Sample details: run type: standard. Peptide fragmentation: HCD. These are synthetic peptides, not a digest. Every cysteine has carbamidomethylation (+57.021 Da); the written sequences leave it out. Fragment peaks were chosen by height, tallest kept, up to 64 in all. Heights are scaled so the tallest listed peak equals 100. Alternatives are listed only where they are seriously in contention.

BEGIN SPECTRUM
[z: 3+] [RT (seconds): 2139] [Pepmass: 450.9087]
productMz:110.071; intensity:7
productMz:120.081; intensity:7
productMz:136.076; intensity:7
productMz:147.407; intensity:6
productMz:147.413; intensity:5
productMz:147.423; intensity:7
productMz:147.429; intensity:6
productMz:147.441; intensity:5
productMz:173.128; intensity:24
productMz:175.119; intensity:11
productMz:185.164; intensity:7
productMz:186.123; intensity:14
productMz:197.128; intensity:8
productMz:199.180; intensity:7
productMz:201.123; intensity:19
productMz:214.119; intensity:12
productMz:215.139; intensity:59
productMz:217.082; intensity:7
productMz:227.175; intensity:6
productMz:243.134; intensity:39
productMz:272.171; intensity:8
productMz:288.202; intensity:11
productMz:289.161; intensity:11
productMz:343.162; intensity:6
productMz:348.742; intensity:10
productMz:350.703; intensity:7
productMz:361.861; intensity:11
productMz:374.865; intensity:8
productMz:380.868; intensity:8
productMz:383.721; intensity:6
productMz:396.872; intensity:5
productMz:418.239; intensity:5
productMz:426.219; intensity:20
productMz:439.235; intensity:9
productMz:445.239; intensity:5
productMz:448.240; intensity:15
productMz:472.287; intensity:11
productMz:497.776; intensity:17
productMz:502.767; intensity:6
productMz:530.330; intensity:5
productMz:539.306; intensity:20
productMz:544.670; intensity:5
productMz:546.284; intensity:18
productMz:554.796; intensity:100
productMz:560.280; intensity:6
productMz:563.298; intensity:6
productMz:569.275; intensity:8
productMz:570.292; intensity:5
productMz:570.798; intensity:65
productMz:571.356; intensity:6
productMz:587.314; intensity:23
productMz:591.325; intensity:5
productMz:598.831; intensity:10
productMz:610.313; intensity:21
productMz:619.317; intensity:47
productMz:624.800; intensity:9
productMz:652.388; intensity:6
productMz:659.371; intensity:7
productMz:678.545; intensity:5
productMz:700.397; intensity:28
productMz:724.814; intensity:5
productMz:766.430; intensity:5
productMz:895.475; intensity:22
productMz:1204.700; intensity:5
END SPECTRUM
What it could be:
1. LENVENLLHNR	99%
Error: -0.7 ppm | Explained intensity: 54% | Bond coverage: 10 of 10 | Order taken from the database: none
Peak assignments: {"immonium H": 110.071, "y1": 175.119, "internal-NV-28": 186.123, "internal-LL-28": 199.180, "internal-NV": 214.119, "a2": 215.139, "internal-LL": 227.175, "b2": 243.134, "y2": 289.161, "internal-ENV": 343.162, "y6^2": 383.721, "y3": 426.219, "y7-18^2": 439.235, "y7^2": 448.240, "y8^2": 497.776, "y4": 539.306, "y9-17^2": 546.284, "y9^2": 554.796, "y10-18^2": 610.313, "y10^2": 619.317, "y5": 652.388, "y6": 766.430, "y7": 895.475}